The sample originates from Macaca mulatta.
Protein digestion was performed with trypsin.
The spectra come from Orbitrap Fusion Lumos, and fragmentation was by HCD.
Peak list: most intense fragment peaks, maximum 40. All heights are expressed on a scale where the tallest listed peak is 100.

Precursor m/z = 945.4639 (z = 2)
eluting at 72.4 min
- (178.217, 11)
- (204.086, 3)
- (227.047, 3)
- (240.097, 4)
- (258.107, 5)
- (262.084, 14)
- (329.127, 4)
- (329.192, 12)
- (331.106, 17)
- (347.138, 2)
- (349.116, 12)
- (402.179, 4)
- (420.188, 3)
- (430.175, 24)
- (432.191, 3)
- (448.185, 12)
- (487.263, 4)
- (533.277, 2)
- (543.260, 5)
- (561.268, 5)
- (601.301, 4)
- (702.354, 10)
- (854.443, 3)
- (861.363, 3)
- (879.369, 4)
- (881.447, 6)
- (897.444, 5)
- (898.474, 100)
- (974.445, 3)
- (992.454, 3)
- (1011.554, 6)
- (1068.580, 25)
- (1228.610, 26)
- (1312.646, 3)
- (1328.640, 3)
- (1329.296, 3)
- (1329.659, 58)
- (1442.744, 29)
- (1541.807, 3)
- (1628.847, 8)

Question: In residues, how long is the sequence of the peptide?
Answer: The peptide has 18 residues.

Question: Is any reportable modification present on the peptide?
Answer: Yes, the peptide has carbamidomethylation on C2 and carbamidomethylation on C7.

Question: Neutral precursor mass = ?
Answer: Multiplying (m/z − 1.00728) by 2 gives a neutral mass of 1888.913 Da.

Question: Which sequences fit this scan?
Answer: TC(cam)SVITC(cam)GIPVTNGTPGR
Probability: 99%
Runners-up: none

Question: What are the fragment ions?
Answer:
898.474 → y9+
1329.659 → y13+
1442.744 → y14+
1228.610 → y12+
1068.580 → y11+
430.175 → b4-H2O+
331.106 → b3-H2O+
262.084 → b2+
329.192 → y3+
349.116 → b3+
448.185 → b4+
702.354 → y7+
1628.847 → y16+
1011.554 → y10+
881.447 → y9-NH3+
543.260 → b5-H2O+
561.268 → b5+
879.369 → b8+
601.301 → y6+
329.127 → int C(cam)SV-H2O
487.263 → y5+
861.363 → b8-H2O+
432.191 → int ITC(cam)G
974.445 → b9-H2O+
420.188 → a4+
992.454 → b9+
1541.807 → y15+
533.277 → a5+
347.138 → int C(cam)SV

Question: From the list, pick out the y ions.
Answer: y3, y5, y6, y7, y9, y10, y11, y12, y13, y14, y15 and y16.

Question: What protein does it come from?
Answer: Mannose-binding protein C (MBL1, A0A5F7ZTL1), residues 31 to 48; it is shared, with other genes numbering 2.

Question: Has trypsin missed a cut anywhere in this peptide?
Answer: No.

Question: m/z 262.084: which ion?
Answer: Peak m/z 262.084 -> b2+: the first 2 residues (TC), charge 1+.